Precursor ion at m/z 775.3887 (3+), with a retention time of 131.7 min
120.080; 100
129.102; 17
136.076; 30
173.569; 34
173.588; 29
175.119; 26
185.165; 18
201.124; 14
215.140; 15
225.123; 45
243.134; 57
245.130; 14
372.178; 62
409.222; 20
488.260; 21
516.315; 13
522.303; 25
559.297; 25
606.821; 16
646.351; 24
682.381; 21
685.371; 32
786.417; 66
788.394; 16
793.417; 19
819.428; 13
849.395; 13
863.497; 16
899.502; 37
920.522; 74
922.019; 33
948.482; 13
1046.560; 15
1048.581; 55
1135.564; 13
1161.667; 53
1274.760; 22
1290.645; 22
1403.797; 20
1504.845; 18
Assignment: ETAEPFLFVDEFLTYLFSR, 99%
Formula: C112H158N22O32; Calculated monoisotopic mass: 2323.1413 Da; Matched intensity: 33%; Backbone bonds with an ion: 9 of 18; Source protein: 1-phosphatidylinositol 4,5-bisphosphate phosphodiesterase gamma-2 (Plcg2, Q8CIH5); Taxon: Mus musculus; Precursor neutral mass: 2323.144 Da; Order not fixed by the main ion series: E1-L7, F8-V9, D10-E11, F17-S18
Identified fragments: imm(F) at 120.080; imm(Y) at 136.076; y1 at 175.119; y3 at 409.222; y4 at 522.303; y5 at 685.371; y6 at 786.417; b7 at 788.394; y7 at 899.502; y8 at 1046.560; y10 at 1290.645

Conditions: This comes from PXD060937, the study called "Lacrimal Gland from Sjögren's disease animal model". The analysed material came from Mus musculus. Recorded for this sample: material: lacrimal gland; strain: NOR/LtJ (NOD-derived); health: Sjögren's disease model (dry eye); time: 38 weeks of age; extract: urea lysate, S-Trap tryptic digest. The digest was prepared with trypsin. Peptides were fragmented with HCD and the spectra were recorded on Orbitrap Fusion ETD.